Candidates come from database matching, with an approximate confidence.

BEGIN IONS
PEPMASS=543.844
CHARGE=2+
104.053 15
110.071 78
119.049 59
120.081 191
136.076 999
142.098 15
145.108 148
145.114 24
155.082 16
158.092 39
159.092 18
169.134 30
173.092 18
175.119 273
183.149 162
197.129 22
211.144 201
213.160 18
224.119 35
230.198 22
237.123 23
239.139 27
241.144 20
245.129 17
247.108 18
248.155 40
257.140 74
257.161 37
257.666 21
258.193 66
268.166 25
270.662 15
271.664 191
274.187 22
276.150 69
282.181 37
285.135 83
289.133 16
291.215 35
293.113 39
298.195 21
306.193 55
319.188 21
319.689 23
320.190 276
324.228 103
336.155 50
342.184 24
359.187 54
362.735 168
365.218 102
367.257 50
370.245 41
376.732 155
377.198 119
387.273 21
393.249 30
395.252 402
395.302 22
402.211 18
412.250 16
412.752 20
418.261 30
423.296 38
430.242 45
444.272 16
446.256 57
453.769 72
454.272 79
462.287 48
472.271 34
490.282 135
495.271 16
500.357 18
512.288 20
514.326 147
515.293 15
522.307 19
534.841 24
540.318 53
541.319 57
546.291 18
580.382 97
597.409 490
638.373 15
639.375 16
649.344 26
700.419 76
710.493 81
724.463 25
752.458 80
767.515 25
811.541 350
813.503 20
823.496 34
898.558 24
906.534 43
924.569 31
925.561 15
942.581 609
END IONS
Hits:
* [iTRAQ4plex]-MTIPLLVR (99%)
Modified residues: an iTRAQ 4-plex tag on the N-terminus | Calculated mass: 1085.6753 Da | Share of listed intensity explained: 30% | Cleavages seen: 7 of 7 | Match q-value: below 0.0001 | Organism: Mus musculus | Order taken from the database: none
What each peak is: imm. M at 104.05; cleaved tag at 145.11; y1-NH3 at 158.09; y1 at 175.12; a1 at 248.16; y2-NH3 at 257.16; y2 at 274.19; b1 at 276.15; int. IPL at 324.23; b2-H2O at 359.19; y3-NH3 at 370.25; b2 at 377.20; y3 at 387.27; int. PLLV at 423.30; a3 at 462.29; b3-H2O at 472.27; b3 at 490.28; y4 at 500.36; p-H2O 2+ at 534.84; y5-NH3 at 580.38; y5 at 597.41; b5 at 700.42; y6 at 710.49; y7 at 811.54; b6 at 813.50

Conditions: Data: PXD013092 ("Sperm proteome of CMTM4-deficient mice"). Organism: Mus musculus. The sample: material: sperm; itraq mix: Cmtm4 knockout and wild type. The protease used was trypsin. The experiment used Q Exactive as its mass spectrometer.